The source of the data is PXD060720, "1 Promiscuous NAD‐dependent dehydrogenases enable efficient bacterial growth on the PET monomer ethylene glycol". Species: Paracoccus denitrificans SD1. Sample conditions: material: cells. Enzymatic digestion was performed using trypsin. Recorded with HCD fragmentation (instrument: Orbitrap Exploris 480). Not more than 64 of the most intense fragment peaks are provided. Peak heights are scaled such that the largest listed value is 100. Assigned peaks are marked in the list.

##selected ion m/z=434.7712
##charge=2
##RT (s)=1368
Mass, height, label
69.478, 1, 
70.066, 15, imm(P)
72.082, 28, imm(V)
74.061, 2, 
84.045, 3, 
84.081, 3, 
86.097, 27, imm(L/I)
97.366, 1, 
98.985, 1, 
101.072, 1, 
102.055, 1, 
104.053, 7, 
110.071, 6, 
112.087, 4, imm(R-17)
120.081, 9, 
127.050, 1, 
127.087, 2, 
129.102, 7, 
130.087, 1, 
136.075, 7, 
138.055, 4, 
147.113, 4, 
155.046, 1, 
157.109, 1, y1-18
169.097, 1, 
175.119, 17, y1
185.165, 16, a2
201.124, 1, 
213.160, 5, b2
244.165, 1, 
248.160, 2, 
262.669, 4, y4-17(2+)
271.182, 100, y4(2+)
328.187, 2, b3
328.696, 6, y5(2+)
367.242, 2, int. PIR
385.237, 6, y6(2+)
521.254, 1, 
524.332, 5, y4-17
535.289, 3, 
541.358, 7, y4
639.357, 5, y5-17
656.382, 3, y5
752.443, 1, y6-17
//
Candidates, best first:
1. VLDPIRR [0.80]
2. VLDPLRR [0.15]
Leucine and isoleucine cannot be told apart here.
Neutral mass: 867.528 Da